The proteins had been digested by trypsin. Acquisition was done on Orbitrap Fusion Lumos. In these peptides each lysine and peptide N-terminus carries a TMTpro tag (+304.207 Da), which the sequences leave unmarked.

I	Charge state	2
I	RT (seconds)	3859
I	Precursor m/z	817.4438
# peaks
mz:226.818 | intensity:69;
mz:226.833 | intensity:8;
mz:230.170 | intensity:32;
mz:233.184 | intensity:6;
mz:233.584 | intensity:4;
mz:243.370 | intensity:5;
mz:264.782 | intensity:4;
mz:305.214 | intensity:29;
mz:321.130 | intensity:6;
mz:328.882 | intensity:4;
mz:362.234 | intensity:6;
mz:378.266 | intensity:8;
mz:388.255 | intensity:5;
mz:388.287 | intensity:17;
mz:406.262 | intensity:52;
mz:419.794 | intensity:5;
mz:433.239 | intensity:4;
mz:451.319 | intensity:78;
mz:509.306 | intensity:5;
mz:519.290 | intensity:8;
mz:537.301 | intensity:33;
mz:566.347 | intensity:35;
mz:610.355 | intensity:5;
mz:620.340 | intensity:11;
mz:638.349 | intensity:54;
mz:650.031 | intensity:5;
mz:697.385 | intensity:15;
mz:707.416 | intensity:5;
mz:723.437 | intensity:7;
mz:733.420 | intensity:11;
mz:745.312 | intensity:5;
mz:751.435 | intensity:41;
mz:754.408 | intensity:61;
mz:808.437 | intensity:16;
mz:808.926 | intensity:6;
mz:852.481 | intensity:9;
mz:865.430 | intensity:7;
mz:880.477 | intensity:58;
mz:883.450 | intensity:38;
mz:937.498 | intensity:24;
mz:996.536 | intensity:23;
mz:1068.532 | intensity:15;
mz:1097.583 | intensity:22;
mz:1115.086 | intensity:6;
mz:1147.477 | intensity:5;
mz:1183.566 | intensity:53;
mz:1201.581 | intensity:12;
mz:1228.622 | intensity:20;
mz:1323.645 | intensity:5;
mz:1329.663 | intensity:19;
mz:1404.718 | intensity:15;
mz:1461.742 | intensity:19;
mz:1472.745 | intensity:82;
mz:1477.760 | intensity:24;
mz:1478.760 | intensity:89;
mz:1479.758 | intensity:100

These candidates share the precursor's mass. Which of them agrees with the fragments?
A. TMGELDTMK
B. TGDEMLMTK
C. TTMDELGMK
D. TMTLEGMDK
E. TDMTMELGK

Answer: D

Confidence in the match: 0.99
Peak labels: 305.214 [tag ion], 378.266 [a1], 406.262 [b1], 451.319 [y1], 509.306 [a2], 519.290 [b2-H2O], 537.301 [b2], 566.347 [y2], 610.355 [a3], 620.340 [b3-H2O], 638.349 [b3], 697.385 [y3], 723.437 [a4], 733.420 [b4-H2O], 751.435 [b4], 754.408 [y4], 808.437 [prec-H2O++], 808.926 [prec-NH3++], 852.481 [a5], 880.477 [b5], 883.450 [y5], 937.498 [b6], 996.536 [y6], 1068.532 [b7], 1097.583 [y7], 1183.566 [b8], 1228.622 [y8]